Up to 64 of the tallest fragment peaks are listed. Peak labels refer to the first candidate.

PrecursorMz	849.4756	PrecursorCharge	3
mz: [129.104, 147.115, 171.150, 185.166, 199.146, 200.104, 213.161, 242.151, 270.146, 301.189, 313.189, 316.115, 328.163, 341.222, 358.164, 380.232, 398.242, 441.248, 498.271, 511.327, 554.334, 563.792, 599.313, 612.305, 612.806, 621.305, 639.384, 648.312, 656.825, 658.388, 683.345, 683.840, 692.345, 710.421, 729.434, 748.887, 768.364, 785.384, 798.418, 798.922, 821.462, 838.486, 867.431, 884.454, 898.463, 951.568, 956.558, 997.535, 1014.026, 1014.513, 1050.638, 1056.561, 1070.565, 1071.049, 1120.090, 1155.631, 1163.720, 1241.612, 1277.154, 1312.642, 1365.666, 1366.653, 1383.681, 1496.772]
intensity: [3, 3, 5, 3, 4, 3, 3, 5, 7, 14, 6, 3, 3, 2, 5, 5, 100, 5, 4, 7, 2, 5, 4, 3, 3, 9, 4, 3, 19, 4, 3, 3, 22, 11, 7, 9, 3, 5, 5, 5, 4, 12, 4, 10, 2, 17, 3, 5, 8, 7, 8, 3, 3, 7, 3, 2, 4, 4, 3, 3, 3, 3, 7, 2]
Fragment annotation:
| m/z | ion |
|---|---|
| 147.115 | y1 +K |
| 301.189 | y3 +PG |
| 398.242 | y4 +P |
| 511.327 | y5 +L |
| 639.384 | y6 +Q |
| 710.421 | y7 +A |
| 838.486 | y8 +Q |
| 951.568 | y9 +L |
| 1050.638 | y10 +V |
| 1163.720 | y11 +L |
| 199.146 | b2 +VV |
| 313.189 | b3 +N |
| 498.271 | b5 +GQ |
| 599.313 | b6 +T |
| 785.384 | b8 +GE |
| 884.454 | b9 +V |
| 997.535 | b10 +L |
| 1241.612 | b12 +ED |
| 1312.642 | b13 +A |
| 1383.681 | b14 +A |
| 1496.772 | b15 +L |
| 129.104 | y1-H2O |
| 380.232 | y4-H2O |
| 821.462 | y8-NH3 |
| 768.364 | b8-NH3 |
| 867.431 | b9-NH3 |
| 1365.666 | b14-H2O |
| 1366.653 | b14-NH3 |
| 171.150 | a2 |
| 185.166 | internal VL-CO |
| 200.104 | internal QA |
| 213.161 | internal VL |
| 242.151 | internal LQ |
| 316.115 | internal EDA |
| 328.163 | internal QAQ |
| 341.222 | internal VLQ |
| 358.164 | internal LED |
| 441.248 | internal LQAQ |
Suggested sequence: VVNGQTGEVLEDAALVLQAQLPPGK, probability 99%
Calculated mass: 2545.3752 Da; Mass error: +11.7 ppm; Precursor neutral mass: 2545.405 Da; Order taken from the database: G4-Q5, G7-E8, E11-D12, P23-G24

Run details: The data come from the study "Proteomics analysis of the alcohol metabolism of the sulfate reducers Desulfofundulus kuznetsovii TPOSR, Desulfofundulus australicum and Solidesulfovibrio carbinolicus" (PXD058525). Conditions of this sample: material: cells; genotype: wild type; treatment: electron donor: ethanol; dose: 20 mM; medium: sulfate basal medium with cobalt and vitamin B12; time: mid-exponential phase. The digest was prepared with trypsin. Note that the data were acquired on Orbitrap Exploris 480 with HCD fragmentation.